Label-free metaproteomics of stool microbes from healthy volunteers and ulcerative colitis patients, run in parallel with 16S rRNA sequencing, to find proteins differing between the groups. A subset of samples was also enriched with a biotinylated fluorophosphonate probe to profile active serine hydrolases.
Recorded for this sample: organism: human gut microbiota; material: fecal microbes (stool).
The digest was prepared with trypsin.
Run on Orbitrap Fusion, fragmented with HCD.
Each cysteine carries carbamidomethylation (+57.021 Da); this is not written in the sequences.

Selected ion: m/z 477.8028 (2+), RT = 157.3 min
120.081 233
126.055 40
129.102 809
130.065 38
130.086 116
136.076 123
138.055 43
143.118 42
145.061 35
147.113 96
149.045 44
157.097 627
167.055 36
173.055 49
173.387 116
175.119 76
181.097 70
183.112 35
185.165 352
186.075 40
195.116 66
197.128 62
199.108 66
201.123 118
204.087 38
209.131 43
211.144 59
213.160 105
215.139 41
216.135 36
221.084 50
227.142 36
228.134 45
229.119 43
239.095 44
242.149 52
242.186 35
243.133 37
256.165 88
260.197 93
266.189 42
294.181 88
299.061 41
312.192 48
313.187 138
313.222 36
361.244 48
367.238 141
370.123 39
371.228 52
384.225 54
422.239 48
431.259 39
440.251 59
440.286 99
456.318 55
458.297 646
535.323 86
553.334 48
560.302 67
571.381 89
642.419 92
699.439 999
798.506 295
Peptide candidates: {"(+43.01)-LVGALPTIK": "90%"}
Theoretical neutral mass: 953.5910 Da
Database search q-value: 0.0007
Ion assignments:
120.081 233 none
126.055 40 none
129.102 809 a1
130.065 38 none
130.086 116 y1-17
136.076 123 none
138.055 43 none
143.118 42 none
145.061 35 none
147.113 96 y1
149.045 44 none
157.097 627 b1
167.055 36 none
173.055 49 none
173.387 116 none
175.119 76 none
181.097 70 PT-18 internal
183.112 35 none
185.165 352 none
186.075 40 none
195.116 66 none
197.128 62 TI-18 internal
199.108 66 PT internal
201.123 118 none
204.087 38 none
209.131 43 none
211.144 59 LP internal
213.160 105 none
215.139 41 TI internal
216.135 36 none
221.084 50 none
227.142 36 none
228.134 45 VGA internal
229.119 43 none
239.095 44 none
242.149 52 GAL internal
242.186 35 y2-18
243.133 37 none
256.165 88 b2
260.197 93 y2
266.189 42 none
294.181 88 LPT-18 internal
299.061 41 none
312.192 48 LPT internal
313.187 138 b3
313.222 36 none
361.244 48 y3
367.238 141 none
370.123 39 none
371.228 52 none
384.225 54 b4
422.239 48 none
431.259 39 none
440.251 59 none
440.286 99 y4-18
456.318 55 none
458.297 646 y4
535.323 86 none
553.334 48 none
560.302 67 none
571.381 89 y5
642.419 92 y6
699.439 999 y7
798.506 295 y8